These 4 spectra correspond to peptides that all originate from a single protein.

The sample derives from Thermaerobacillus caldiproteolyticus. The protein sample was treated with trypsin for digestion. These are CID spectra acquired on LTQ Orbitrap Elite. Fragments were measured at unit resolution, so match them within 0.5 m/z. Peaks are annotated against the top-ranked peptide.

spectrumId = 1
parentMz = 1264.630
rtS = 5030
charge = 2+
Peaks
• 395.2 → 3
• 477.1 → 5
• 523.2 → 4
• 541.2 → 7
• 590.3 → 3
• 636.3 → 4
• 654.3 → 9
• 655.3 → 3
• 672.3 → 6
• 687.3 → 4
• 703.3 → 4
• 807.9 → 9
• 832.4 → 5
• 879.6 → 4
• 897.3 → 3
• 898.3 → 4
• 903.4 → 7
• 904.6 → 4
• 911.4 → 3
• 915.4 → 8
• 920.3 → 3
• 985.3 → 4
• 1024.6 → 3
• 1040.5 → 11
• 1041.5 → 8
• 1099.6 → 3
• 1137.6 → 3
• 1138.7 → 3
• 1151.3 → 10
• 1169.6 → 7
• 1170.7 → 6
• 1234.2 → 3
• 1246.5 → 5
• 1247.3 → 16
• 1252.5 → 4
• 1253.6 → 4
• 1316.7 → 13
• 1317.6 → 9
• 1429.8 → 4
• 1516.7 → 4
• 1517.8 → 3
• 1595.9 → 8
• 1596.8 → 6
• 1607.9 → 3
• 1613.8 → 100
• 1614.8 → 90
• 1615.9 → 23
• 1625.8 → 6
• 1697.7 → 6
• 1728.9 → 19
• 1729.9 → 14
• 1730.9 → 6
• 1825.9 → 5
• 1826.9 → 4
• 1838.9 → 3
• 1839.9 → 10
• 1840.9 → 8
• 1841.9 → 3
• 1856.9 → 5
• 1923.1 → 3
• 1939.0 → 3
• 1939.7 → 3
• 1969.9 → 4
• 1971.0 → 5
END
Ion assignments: y15 (1613.8) | y15 isotope (1614.8) | y16 (1728.9) | y16 isotope (1729.9) | y12 (1316.7) | y10 (1040.5) | y17-NH3 (1839.9) | b6-H2O (654.3) | y15++ (807.9) | y12 isotope (1317.6) | y15-H2O (1595.9) | b8 (915.4) | y10 isotope (1041.5) | y17-NH3 isotope (1840.9) | y9 (903.4) | y11 (1169.6) | b5-H2O (541.2) | b6 (672.3) | y11 isotope (1170.7) | b14 (1625.8) | y17 (1856.9) | y18 isotope (1971.0) | y5 (477.1) | b16 (1825.9) | y8 (832.4) | b16 isotope (1826.9) | y18 (1969.9) | y7 (703.3) | y9 isotope (904.6) | y13 (1429.8) | y14 (1516.7) | y6 (590.3) | y14 isotope (1517.8) | y17-H2O (1838.9) | b10 (1099.6) | b8-H2O (897.3) | b17 (1939.0) | b14-H2O (1607.9)
Ranked matches: {"EVTTQLQDPSLFEHAEIIDASGK": 0.99}

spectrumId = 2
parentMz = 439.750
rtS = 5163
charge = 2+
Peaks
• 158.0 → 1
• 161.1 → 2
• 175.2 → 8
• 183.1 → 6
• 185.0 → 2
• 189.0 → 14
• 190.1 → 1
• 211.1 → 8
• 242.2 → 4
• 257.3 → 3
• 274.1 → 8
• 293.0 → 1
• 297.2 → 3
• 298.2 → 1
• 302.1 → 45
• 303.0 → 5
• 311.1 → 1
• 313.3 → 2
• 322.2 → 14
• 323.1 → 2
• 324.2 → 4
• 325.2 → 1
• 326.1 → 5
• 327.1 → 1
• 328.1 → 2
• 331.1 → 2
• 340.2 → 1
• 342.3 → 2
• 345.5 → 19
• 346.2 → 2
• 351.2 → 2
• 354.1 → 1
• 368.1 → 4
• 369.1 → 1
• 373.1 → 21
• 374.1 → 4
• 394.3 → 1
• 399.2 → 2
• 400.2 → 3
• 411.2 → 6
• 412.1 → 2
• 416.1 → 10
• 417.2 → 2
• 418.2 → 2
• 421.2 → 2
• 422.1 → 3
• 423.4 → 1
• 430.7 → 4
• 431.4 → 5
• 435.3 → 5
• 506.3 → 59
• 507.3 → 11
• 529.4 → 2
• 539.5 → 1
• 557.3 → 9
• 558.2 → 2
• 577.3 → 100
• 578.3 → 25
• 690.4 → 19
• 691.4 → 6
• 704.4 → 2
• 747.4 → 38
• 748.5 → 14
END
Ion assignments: y5 (577.3) | y4 (506.3) | b3 (302.1) | y7 (747.4) | y5 isotope (578.3) | b4 (373.1) | y6 (690.4) | b2 (189.0) | y2 (322.2) | y7 isotope (748.5) | y4 isotope (507.3) | b6 (557.3) | a3 (274.1) | y1 (175.2) | y6 isotope (691.4) | y3 (435.3) | parent-H2O++ (430.7) | b4 isotope (374.1) | b6 isotope (558.2) | b7 (704.4)
Ranked matches: {"MGIAALFR": 0.99}

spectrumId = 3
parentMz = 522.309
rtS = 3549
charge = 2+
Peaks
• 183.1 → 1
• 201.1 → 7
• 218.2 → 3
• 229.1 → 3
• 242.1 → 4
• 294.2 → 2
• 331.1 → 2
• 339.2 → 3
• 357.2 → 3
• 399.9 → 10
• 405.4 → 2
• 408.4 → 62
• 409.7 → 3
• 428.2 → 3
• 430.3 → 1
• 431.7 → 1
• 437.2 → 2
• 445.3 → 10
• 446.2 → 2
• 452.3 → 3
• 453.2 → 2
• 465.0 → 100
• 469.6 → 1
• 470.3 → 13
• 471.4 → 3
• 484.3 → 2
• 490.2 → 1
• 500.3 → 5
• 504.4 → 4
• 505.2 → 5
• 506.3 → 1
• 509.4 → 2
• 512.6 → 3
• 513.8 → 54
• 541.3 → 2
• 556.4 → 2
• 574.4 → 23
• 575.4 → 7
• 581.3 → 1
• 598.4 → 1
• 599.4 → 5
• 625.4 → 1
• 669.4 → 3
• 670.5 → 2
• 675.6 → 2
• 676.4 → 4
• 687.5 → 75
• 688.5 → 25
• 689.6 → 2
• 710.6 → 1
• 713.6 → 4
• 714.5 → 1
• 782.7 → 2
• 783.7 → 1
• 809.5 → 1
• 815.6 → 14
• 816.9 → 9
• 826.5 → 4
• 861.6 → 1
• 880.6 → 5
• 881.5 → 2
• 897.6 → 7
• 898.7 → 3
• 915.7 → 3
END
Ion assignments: y8++ (465.0) | y6 (687.5) | y7++ (408.4) | parent-H2O++ (513.8) | y6 isotope (688.5) | y5 (574.4) | y7 (815.6) | b4 (470.3) | y4 (445.3) | b8 (897.6) | y5 isotope (575.4) | b5 (599.4) | b8-NH3 (880.6) | b7 (826.5) | b4-H2O (452.3) | y6-H2O (669.4) | b2 (229.1) | b4 isotope (471.4) | b3-H2O (339.2) | b8 isotope (898.7) | y2 (218.2) | b8-NH3 isotope (881.5) | y4 isotope (446.2)
Ranked matches: {"DLKLENLAK": 0.99}

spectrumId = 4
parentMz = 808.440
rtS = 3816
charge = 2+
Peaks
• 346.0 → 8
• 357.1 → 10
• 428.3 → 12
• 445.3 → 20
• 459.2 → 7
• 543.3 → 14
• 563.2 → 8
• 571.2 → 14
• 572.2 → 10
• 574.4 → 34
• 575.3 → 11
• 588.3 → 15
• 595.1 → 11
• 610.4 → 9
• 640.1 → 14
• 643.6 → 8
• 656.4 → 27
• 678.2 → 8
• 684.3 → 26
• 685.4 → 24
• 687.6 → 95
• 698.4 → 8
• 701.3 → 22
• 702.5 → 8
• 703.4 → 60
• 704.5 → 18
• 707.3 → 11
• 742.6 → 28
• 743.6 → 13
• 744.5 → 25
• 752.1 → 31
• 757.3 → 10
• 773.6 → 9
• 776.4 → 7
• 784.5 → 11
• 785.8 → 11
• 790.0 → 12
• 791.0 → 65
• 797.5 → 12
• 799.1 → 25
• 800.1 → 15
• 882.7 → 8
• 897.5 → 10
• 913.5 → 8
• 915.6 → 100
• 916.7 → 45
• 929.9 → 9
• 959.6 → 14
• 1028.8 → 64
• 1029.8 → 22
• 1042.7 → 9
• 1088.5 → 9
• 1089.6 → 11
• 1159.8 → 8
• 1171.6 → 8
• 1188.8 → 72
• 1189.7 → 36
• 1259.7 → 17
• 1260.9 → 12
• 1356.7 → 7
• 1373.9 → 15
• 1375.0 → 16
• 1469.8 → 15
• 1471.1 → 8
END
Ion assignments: y8 (915.6) | y12++ (687.6) | y10 (1188.8) | y9 (1028.8) | y6 (703.4) | y8 isotope (916.7) | y10 isotope (1189.7) | y5 (574.4) | y13++ (752.1) | b6-NH3 (684.3) | y9 isotope (1029.8) | b6 (701.3) | y4 (445.3) | y6 isotope (704.5) | y11 (1259.7) | y12 isotope (1375.0) | b13 (1469.8) | b5 (588.3) | y12 (1373.9) | b5-NH3 (571.2) | b7-NH3 (797.5) | b4 (428.3) | y5 isotope (575.3) | y7-H2O (784.5) | y10++ (595.1) | b3 (357.1) | y8-H2O (897.5) | b9 (1042.7) | b10 (1171.6) | b6 isotope (702.5) | b8 (913.5) | b12 (1356.7)
Ranked matches: {"IENAC[Carbamidomethyl]IIVEEGKIK": 0.99}

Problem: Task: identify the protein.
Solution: Imidazolonepropionase-like amidohydrolase (HNR31_002937, A0A7V9Z8T0).

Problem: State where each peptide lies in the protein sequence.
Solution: IENACIIVEEGKIK (17-30), EVTTQLQDPSLFEHAEIIDASGK (31-53), MGIAALFR (173-180), DLKLENLAK (202-210).

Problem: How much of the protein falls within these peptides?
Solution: covered=54; length=384 residues; coverage=14%